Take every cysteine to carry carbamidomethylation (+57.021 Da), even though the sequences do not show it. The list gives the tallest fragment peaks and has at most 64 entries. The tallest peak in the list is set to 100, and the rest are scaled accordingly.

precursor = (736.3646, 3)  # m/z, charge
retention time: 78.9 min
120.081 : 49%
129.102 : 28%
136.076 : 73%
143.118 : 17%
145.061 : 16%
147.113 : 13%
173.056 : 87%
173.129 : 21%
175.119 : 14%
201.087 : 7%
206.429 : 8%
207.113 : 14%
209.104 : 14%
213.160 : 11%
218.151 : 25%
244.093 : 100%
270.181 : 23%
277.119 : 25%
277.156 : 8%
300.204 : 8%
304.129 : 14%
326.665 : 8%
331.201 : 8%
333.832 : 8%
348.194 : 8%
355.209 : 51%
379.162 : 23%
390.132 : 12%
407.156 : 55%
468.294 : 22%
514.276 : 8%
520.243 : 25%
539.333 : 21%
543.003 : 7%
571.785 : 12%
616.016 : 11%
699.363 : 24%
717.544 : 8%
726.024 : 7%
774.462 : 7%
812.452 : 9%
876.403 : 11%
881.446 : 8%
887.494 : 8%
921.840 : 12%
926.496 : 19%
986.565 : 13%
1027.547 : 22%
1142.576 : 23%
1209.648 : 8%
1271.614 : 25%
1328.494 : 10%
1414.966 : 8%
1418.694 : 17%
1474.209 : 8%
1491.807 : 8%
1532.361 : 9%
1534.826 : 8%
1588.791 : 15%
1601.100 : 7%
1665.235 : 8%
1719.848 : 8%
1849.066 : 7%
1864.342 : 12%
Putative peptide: (carb)-EAYLVGLFEDTNLCAIHAK (prob. 99%)
Mods: carbamylation on the N-terminus
Molecular formula: C98H151N25O31S
Mass error: -0.4 ppm
Explained intensity: 72%
Precursor neutral mass: 2206.072 Da
Peak annotations:
120.081 : 49% (F immonium)
129.102 : 28% (y(1)-H2O)
136.076 : 73% (Y immonium)
143.118 : 17% (n/a)
145.061 : 16% (a(1))
147.113 : 13% (y(1))
173.056 : 87% (b(1))
173.129 : 21% (n/a)
175.119 : 14% (n/a)
201.087 : 7% (n/a)
206.429 : 8% (n/a)
207.113 : 14% (n/a)
209.104 : 14% (internal HA)
213.160 : 11% (internal LV)
218.151 : 25% (y(2))
244.093 : 100% (b(2))
270.181 : 23% (internal LVG)
277.119 : 25% (internal FE)
277.156 : 8% (internal YL)
300.204 : 8% (n/a)
304.129 : 14% (n/a)
326.665 : 8% (n/a)
331.201 : 8% (n/a)
333.832 : 8% (n/a)
348.194 : 8% (internal AYL)
355.209 : 51% (y(3))
379.162 : 23% (a(3))
390.132 : 12% (n/a)
407.156 : 55% (b(3))
468.294 : 22% (y(4))
514.276 : 8% (y(9)^2+)
520.243 : 25% (b(4))
539.333 : 21% (y(5))
543.003 : 7% (n/a)
571.785 : 12% (y(10)^2+)
616.016 : 11% (n/a)
699.363 : 24% (y(6))
717.544 : 8% (n/a)
726.024 : 7% (n/a)
774.462 : 7% (n/a)
812.452 : 9% (y(7))
876.403 : 11% (n/a)
881.446 : 8% (n/a)
887.494 : 8% (n/a)
921.840 : 12% (n/a)
926.496 : 19% (y(8))
986.565 : 13% (n/a)
1027.547 : 22% (y(9))
1142.576 : 23% (y(10))
1209.648 : 8% (n/a)
1271.614 : 25% (y(11))
1328.494 : 10% (n/a)
1414.966 : 8% (n/a)
1418.694 : 17% (y(12))
1474.209 : 8% (n/a)
1491.807 : 8% (n/a)
1532.361 : 9% (n/a)
1534.826 : 8% (n/a)
1588.791 : 15% (y(14))
1601.100 : 7% (n/a)
1665.235 : 8% (n/a)
1719.848 : 8% (n/a)
1849.066 : 7% (n/a)
1864.342 : 12% (n/a)

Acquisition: Derived from Homo sapiens. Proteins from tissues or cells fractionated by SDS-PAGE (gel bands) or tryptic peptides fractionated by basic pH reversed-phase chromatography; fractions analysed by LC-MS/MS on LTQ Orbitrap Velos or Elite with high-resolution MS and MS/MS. The sample: clinical group: histologically normal; time: fetal; material: ovary; extract: basic reversed-phase peptide fractionation; method: basic reversed-phase fractionation, LTQ Orbitrap Elite; fraction: 15. Method used for fragmentation: HCD.